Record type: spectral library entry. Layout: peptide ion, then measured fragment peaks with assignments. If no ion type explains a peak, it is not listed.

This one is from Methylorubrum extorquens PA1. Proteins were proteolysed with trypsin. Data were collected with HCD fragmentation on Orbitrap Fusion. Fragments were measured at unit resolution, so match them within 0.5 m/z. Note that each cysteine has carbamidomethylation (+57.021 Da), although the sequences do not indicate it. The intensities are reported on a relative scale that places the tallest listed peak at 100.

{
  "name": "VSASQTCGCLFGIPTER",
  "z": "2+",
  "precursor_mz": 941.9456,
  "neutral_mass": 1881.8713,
  "ms2": [[175.17, 16, "y1"], [240.22, 5, "b3-H2O"], [345.19, 7, "b4"], [405.27, 6, "y3"], [485.19, 8, "y4-NH3"], [502.27, 100, "y4"], [503.21, 17, "y4 isotope"], [672.36, 20, "y6"], [673.37, 7, "y6 isotope"], [819.42, 11, "y7"], [932.90, 17, "p-H2O^2+"], [1149.70, 14, "y10"], [1150.59, 7, "y10 isotope"], [1309.71, 7, "y11"], [1363.77, 7, "b13-H2O"]]
}
ID confidence: near certain

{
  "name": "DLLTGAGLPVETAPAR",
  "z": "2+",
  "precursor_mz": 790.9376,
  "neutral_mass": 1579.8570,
  "ms2": [[201.25, 6, "a2"], [229.07, 17, "b2"], [324.40, 6, "b3-H2O"], [342.20, 9, "b3"], [343.07, 15, "y3"], [397.37, 5, "y4-NH3"], [414.19, 9, "y4"], [515.35, 13, "y5"], [553.28, 7, "b6-H2O"], [610.30, 16, "b7-H2O"], [611.59, 13, "y13-H2O^2+"], [628.17, 8, "b7"], [644.42, 11, "y6"], [645.59, 5, "y6 isotope"], [723.48, 5, "b8-H2O"], [741.56, 7, "b8"], [840.53, 100, "y8"], [841.44, 25, "y8 isotope"], [953.83, 11, "y9"], [1010.60, 31, "y10"], [1011.63, 8, "y10 isotope"], [1081.66, 9, "y11"], [1138.60, 16, "y12"], [1239.69, 6, "y13"], [1240.70, 5, "y13 isotope"]]
}
ID confidence: near certain

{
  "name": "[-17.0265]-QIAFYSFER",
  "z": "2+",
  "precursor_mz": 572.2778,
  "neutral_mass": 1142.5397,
  "ms2": [[120.09, 100, "imm. F"], [136.06, 10, "imm. Y"], [157.07, 3, "y1-H2O"], [175.17, 12, "y1"], [197.17, 7, "a2"], [268.19, 3, "a3"], [287.06, 3, "y2-NH3"], [296.11, 12, "b3"], [415.12, 10, "a4"], [443.06, 10, "b4"], [451.03, 14, "y3"], [520.28, 13, "y4-H2O"], [538.24, 81, "y4"], [539.33, 9, "y4 isotope"], [563.24, 15, "p-H2O^2+"], [701.43, 89, "y5"], [702.42, 21, "y5 isotope"], [848.35, 12, "y6"], [849.31, 7, "y6 isotope"]]
}
ID confidence: near certain